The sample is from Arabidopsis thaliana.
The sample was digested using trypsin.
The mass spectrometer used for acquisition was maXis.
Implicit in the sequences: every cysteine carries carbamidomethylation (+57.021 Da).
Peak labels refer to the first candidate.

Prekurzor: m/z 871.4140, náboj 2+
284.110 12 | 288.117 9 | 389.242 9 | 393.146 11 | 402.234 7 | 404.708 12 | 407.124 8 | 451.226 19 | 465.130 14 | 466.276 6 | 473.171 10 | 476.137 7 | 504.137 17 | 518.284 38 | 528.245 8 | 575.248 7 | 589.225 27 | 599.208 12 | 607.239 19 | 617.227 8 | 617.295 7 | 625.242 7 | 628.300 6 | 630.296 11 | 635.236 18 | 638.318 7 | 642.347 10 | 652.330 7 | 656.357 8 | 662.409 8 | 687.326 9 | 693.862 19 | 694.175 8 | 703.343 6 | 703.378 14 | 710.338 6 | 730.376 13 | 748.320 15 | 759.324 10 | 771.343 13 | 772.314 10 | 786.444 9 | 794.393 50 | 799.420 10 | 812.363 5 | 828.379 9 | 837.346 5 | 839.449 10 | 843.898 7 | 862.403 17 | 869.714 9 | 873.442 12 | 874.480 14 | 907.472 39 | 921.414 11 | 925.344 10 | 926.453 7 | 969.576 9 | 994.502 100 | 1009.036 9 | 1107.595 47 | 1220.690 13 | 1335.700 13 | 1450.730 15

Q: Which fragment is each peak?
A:
389.24 → y3 +LEK
518.28 → y4 +E
794.39 → y6 +FE
907.47 → y7 +I
994.50 → y8 +S
1107.60 → y9 +L
1220.69 → y10 +I
1335.70 → y11 +D
1450.73 → y12 +D
407.12 → b4
635.24 → b6 +DI
748.32 → b7 +L
630.30 → y5-NH3
504.14 → b5-H2O
617.23 → b6-H2O
607.24 → a6
862.40 → precursor-H2O^2
465.13 → int. SM(ox)DD

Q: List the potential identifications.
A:
1. GSM(ox)DDILSIFEELEK - confident